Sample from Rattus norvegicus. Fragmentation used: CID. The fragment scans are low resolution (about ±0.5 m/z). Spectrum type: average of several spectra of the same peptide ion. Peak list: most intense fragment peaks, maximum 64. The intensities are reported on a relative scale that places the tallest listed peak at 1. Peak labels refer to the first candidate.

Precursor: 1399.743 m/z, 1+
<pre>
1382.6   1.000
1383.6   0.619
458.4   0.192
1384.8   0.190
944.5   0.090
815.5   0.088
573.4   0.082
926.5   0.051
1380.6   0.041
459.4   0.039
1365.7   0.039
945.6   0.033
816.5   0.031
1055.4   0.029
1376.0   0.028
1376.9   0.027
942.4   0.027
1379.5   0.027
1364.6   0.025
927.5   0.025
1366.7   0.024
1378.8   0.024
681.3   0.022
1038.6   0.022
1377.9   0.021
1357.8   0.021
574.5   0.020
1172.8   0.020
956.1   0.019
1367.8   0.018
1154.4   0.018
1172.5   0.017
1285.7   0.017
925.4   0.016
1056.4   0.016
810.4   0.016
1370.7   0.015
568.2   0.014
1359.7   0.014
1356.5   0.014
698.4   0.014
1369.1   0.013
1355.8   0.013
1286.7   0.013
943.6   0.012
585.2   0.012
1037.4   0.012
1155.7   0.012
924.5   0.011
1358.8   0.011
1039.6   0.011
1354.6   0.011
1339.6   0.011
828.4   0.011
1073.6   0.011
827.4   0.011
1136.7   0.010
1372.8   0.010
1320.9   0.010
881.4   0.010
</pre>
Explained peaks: 458.4 [y4], 573.4 [y5], 815.5 [y7], 944.5 [y8], 1382.6 [prec-NH3], 459.4 [y4 13C], 574.5 [y5 13C], 816.5 [y7 13C], 945.6 [y8 13C]
Assignment: NIVEEIEDLVAR
Confidence: very high, 99%
Alternative assignments: none
Modifications: none; Formula: C60H102N16O22; Calculated monoisotopic mass: 1398.7355 Da; Matched intensity: 48%; Bond coverage: 4 of 11; Protein match: Dolichyl-diphosphooligosaccharide--protein glycosyltransferase subunit 2 (Rpn2, P25235); Location: 179-190